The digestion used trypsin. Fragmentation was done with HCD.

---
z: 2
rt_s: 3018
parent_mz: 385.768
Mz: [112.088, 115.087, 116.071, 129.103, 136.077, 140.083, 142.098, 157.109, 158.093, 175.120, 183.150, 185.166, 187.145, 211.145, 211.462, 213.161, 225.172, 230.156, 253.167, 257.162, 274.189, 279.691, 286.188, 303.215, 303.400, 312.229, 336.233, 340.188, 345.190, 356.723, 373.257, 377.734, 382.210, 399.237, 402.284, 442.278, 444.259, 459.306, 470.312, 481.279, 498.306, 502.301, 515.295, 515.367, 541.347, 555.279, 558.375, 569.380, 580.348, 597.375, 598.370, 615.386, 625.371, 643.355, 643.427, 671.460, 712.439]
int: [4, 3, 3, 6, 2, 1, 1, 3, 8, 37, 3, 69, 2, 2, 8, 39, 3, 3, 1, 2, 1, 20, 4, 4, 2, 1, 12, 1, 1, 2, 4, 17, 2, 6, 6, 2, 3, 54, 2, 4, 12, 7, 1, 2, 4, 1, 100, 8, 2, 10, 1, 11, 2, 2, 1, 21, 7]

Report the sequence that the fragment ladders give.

Neutral precursor mass: 769.521 Da, from m/z 385.768 at charge 2+.

y ladder from the C-terminus, baseline water + proton = 19.018:
y1 175.120: +156.102 = R
y2 303.215: +128.095 = K
y3 402.284: +99.069 = V
y4 459.306: +57.022 = G
y5 558.375: +99.069 = V
y6 671.460: +113.085 = L/I
From the last y ion to the whole peptide (MH+): 99.07 = V

b series from the N-terminal end, starting value H+ (1.007):
b2 213.161: +212.154 = a gap that may be L/I + V (this step gives no order)
b3 312.229: +99.068 = V

Assigned peptide VLVGVKR, theoretical mass 769.517 Da. The ladders do not distinguish L from I.

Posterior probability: 99%
Assignments:
mz,ion
112.088,imm. R-NH3
157.109,y1-H2O
158.093,y1-NH3
175.120,y1
185.166,a2
213.161,b2
230.156,y4²⁺
279.691,y5²⁺
286.188,y2-NH3
303.215,y2
312.229,b3
336.233,y6²⁺
402.284,y3
442.278,y4-NH3
459.306,y4
541.347,y5-NH3
558.375,y5
671.460,y6
Likely also present: RSTVAQIVKR/3 at m/z 386.58, with b3 345.190, b4 444.259, b5 515.295, y4 515.367, b6 643.355, y5 643.427